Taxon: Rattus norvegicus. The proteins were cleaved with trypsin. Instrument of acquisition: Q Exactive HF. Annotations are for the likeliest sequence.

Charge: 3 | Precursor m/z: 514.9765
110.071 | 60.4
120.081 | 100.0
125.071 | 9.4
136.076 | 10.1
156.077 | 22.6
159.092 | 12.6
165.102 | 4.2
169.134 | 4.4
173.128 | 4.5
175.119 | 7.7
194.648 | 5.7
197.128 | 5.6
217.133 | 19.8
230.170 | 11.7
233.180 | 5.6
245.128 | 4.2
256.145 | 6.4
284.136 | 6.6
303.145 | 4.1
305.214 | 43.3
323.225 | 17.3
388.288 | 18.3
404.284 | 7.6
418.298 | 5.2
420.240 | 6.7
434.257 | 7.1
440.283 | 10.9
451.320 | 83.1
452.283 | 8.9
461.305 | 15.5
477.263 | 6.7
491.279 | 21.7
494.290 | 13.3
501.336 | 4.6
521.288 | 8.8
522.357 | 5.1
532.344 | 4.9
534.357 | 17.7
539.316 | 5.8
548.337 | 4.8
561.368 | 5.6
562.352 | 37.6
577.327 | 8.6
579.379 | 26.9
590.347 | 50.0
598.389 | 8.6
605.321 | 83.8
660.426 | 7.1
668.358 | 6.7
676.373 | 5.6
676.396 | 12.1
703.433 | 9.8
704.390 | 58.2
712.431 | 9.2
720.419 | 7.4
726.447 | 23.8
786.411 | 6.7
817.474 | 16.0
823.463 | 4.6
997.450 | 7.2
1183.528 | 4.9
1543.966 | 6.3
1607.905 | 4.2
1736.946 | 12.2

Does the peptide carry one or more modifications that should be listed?
Yes. Reportable: a TMTpro tag on the N-terminus and a TMTpro tag on K8.

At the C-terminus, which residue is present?
Lysine, written K.

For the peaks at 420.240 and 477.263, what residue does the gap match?
A difference of 57.023 is observed; it matches glycine (G), residue mass 57.021.

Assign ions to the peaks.
Imm-F 120.081 | tag ion 305.214 | b1 420.240 | y1 451.320 | b2 477.263 | y2-H2O 561.368 | a3 577.327 | y2 579.379 | b3 605.321 | a4 676.396 | b4 704.390 | y3 726.447 | b5 817.474

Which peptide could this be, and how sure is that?
[TMTpro]-DGQVLFQK[TMTpro], 0.99

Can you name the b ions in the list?
b1, b2, b3, b4 and b5.

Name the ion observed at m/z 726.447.
For m/z 726.447, the assignment is y3: the last 3 residues (FQK), charge 1+.

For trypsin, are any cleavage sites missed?
No site was missed.

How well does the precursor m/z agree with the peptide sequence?
theoretical_mz=514.9760; error=+0.9 ppm.